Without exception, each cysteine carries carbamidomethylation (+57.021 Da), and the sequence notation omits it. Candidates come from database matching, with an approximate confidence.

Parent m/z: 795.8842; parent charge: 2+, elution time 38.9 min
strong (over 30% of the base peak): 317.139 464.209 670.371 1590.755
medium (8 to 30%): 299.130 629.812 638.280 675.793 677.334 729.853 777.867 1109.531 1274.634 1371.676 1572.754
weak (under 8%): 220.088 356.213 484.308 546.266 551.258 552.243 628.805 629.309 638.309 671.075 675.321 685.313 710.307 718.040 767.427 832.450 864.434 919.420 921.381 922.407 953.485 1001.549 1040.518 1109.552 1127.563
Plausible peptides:
1. ELIKGEPDASSFPSGG 0.99
Theoretical neutral mass: 1589.7573 Da; Neutral mass: 1589.754 Da; Peptide ends: one end was not made by the enzyme; Order not fixed by the main ion series: E1-I3, G5-E6, D8-A9
Identified fragments:
220.088	y3
317.139	y4
464.209	y5
638.280	y7
921.381	y10
356.213	b3
484.308	b4
670.371	b6
767.427	b7
953.485	b9
1040.518	b10
1127.563	b11
1274.634	b12
1371.676	b13
729.853	b14^2
299.130	y4-H2O
864.434	b8-H2O
1109.552	b11-H2O
628.805	b12-H2O^2
629.309	b12-NH3^2
677.334	b13-H2O^2
1590.755	p
629.812	b12-NH3^2 iso1

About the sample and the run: The proteins had been digested by trypsin.